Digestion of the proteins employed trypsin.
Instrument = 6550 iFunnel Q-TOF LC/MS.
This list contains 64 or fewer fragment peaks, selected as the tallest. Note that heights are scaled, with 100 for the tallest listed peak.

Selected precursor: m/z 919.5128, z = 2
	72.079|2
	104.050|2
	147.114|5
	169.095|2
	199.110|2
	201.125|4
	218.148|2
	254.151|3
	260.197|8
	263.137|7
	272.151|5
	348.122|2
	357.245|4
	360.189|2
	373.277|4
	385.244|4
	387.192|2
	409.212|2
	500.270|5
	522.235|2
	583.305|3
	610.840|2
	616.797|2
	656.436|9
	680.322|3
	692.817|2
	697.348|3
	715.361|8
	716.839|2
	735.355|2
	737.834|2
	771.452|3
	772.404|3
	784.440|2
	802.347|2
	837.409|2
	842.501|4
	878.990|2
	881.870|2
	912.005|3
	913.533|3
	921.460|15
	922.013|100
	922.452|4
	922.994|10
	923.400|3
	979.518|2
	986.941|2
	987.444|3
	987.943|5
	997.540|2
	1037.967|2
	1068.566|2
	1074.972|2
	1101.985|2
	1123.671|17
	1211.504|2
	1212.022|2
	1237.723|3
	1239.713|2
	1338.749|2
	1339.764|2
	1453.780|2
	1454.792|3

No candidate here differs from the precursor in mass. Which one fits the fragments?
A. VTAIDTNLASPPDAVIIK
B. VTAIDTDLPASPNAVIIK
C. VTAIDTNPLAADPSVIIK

C

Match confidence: 99%
Ions assigned: 147.114 y1 | 260.197 y2 | 373.277 y3 | 656.436 y6 | 771.452 y7 | 842.501 y8 | 913.533 y9 | 1123.671 y11 | 1237.723 y12 | 1338.749 y13 | 1453.780 y14 | 201.125 b2 | 385.244 b4 | 500.270 b5 | 715.361 b7 | 610.840 y12-NH3 2+ | 254.151 b3-H2O | 583.305 b6-H2O | 697.348 b7-H2O | 979.518 b10-NH3 | 72.079 imm(V) | 1339.764 y13 13C | 1454.792 y14 13C